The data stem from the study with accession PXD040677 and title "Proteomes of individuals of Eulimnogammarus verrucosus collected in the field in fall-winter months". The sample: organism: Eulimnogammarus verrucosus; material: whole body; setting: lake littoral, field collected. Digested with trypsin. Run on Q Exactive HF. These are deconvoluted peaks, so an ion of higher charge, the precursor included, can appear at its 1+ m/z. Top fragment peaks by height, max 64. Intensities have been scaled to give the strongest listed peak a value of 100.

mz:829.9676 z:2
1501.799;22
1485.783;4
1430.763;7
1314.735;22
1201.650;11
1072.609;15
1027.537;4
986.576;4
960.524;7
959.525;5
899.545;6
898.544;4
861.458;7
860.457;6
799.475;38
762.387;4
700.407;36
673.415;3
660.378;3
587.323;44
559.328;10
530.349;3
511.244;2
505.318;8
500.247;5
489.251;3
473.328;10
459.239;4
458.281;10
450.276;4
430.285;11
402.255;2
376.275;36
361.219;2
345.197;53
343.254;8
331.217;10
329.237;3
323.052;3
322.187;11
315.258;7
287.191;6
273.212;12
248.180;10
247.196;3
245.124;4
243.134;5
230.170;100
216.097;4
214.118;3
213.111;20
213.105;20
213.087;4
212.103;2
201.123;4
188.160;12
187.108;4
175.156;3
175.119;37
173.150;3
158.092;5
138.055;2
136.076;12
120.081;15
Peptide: [TMT6plex]-DIELVVSQANVSR (high, 99%)
Molecular formula: C68[13C]4H124N19[15N]O24 | Calculated mass: 1657.9202 Da | Backbone bonds with an ion: 8 of 12 | Order not shown by the fragments: S7-N10, V11-S12
Explained peaks: 175.119: y1, 361.219: y3, 860.457: y8, 959.525: y9, 1072.609: y10, 1201.650: y11, 1314.735: y12, 345.197: b1, 458.281: b2, 587.323: b3, 700.407: b4, 799.475: b5, 898.544: b6, 158.092: y1-NH3, 245.124: y2-NH3, 430.285: a2, 559.328: a3, 187.108: VS internal, 214.118: NV internal, 216.097: SQ internal, 243.134: IE internal, 230.170: cleaved tag